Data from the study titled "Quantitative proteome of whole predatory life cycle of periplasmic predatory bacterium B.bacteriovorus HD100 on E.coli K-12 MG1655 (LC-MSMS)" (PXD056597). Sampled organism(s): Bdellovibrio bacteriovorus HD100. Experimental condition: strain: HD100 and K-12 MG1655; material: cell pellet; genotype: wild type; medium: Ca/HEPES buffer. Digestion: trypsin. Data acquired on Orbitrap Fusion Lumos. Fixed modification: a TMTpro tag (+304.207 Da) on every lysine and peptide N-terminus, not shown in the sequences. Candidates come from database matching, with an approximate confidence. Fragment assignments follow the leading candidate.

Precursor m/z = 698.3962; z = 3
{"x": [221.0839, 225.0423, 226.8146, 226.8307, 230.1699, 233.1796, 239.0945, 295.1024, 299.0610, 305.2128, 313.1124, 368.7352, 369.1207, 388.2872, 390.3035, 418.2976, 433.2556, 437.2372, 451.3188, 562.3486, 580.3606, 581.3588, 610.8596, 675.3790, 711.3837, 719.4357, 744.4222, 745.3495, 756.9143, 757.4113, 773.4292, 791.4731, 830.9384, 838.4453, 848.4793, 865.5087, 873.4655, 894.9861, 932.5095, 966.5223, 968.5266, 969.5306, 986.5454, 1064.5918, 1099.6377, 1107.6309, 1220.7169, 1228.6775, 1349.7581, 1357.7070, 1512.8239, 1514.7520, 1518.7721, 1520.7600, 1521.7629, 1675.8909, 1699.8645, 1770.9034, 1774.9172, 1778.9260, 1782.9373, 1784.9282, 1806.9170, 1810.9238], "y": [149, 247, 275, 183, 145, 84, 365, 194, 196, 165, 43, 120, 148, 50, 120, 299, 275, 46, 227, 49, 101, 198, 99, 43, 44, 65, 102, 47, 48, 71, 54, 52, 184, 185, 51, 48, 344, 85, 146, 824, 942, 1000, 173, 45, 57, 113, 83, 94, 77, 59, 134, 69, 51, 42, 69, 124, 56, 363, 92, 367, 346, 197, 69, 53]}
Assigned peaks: y1 +K 451.3188, y2 +E 580.3606, y3++ +R 368.7352, y4 +E 865.5087, y4++ 433.2556, y6 +LE 1107.6309, y7 +L 1220.7169, y7++ 610.8596, y8 +E 1349.7581, y8++ 675.3790, y9 +Y 1512.8239, y9++ 756.9143, y10 +Y 1675.8909, y10++ 838.4453, b1 +L 418.2976, b2 +Y 581.3588, b3 +Y 744.4222, b4 +E 873.4655, b5 +L 986.5454, b6 +L 1099.6377, b7 +E 1228.6775, b8 +E 1357.7070, b9++ +R 757.4113, y2-H2O 562.3486, y3-NH3 719.4357, y4-NH3 848.4793, a1 390.3035, intact tag 305.2128
Top hit: LYYELLEEREK (prob. 0.99)
Modified residues: only the fixed ones
Formula: C84[13C]14H155N17[15N]4O28
Theoretical neutral mass: 2092.1702 Da
Precursor error: -1.6 ppm
Share of listed intensity explained: 32%
Backbone bonds with an ion: 10 of 10
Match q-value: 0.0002
Source protein: oxoglutarate dehydrogenase (succinyl-transferring) (sucA, Q6MJP2)
Protein's organism: Bdellovibrio bacteriovorus
Stretches of unproven order: none